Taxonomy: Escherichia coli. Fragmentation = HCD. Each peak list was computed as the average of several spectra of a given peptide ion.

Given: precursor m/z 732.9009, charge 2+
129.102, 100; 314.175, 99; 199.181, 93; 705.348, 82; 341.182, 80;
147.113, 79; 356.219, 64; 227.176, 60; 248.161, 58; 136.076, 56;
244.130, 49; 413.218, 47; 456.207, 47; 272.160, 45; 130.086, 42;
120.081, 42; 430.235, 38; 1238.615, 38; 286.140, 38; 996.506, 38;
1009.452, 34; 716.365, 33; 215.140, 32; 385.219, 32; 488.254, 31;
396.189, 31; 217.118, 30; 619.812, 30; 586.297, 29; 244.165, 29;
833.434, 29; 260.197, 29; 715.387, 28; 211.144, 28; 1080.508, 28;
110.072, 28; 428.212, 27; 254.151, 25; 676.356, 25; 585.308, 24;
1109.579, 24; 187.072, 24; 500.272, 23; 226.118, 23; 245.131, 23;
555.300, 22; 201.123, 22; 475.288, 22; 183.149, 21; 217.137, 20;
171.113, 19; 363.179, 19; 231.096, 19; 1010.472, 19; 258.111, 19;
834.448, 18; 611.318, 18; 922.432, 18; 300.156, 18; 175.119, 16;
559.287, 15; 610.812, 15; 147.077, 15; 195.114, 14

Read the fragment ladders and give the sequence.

Precursor neutral mass is 1463.787 Da (m/z 732.9009, charge state 2+).

From a start of water plus a proton (19.018), the y ions read from the C-terminal end:
y1 147.113: +128.095 = K
y2 248.161: +101.048 = T
y ion 475.288: +227.127 = a mass that would fit A + R, or L/I + N, or Q + V
y ion 705.348: +230.060 = possibly D + D
y ion 833.434: +128.086 = K
y ion 996.506: +163.072 = Y
y ion 1109.579: +113.073 = L/I
y ion 1238.615: +129.036 = E
End of the y ladder to MH+: 226.18 = possibly L/I + L/I

b ladder from the N-terminus, baseline proton = 1.007:
b2 227.176: +226.169 = possibly L/I + L/I
b3 356.219: +129.043 = E

These steps get as far as (226.169 Da)ELYK(230.060 Da)(227.127 Da)TK, leaving the gaps open. I and L are not distinguished.

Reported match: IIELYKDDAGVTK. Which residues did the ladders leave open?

226.169 Da is II, whose residues add up to 226.168.
230.060 Da is DD, whose residues add up to 230.054.
227.127 Da is AGV, whose residues add up to 227.127.
Peptide mass: 1463.787 Da (calculated).

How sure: very strong, 99%
Explained peaks: 129.10: y1-H2O, 130.09: y1-NH3, 136.08: Imm-Y, 147.11: y1, 199.18: a2, 227.18: b2, 248.16: y2, 356.22: b3, 475.29: y5, 555.30: y10(2+), 610.81: y11-H2O(2+), 611.32: y11-NH3(2+), 619.81: y11(2+), 676.36: y12(2+), 705.35: y7, 833.43: y8, 834.45: y8 13C, 996.51: y9, 1109.58: y10, 1238.62: y11